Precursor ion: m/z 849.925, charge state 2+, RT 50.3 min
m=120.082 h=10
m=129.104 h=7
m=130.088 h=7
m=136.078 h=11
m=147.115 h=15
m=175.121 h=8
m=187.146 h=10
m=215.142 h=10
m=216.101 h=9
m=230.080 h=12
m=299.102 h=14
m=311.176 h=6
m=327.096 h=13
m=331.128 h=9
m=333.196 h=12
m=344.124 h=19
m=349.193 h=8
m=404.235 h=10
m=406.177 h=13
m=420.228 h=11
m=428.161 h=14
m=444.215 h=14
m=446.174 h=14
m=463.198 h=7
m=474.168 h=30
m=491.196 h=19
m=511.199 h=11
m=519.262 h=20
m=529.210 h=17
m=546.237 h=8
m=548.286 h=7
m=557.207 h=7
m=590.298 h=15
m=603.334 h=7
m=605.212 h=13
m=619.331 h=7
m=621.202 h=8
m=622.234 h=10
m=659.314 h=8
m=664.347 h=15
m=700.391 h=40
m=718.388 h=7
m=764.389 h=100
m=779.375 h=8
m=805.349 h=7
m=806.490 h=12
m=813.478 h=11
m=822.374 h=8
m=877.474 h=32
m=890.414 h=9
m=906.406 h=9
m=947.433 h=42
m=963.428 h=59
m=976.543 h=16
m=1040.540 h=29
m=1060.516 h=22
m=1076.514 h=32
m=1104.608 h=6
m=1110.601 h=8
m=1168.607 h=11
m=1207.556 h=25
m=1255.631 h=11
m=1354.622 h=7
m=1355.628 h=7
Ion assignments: y6 (764.389), y6-CH4SO (700.391), y7 (877.474), y8 (1040.540), y8-CH4SO (976.543), b4 (444.215), y3-NH3 (406.177), y7-CH4SO (813.478), imm. Y (136.078), y9 (1168.607), y10 (1255.631), b2 (215.142), a2 (187.146), internal TND (331.128), y1 (175.121), b6 (659.314), b7 (822.374), y5-CH4SO (603.334), b7-NH3 (805.349), y9-CH4SO (1104.608), b3-H2O (311.176)
Top hit: LTNDSQYLPLMM[+15.9949]TR
Probability correct: 0.55
Next best: LTNDSQYLPLM[+15.9949]MTR (0.45)
These differ only in where the modification sits.

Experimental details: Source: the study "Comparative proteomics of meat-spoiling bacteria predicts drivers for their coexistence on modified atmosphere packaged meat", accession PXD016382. Recorded for this sample: material: bacterial cells; medium: meat simulation medium; time: exponential growth phase. Protein cleavage by trypsin. Mass spectrometer Q Exactive HF-X, fragmentation HCD.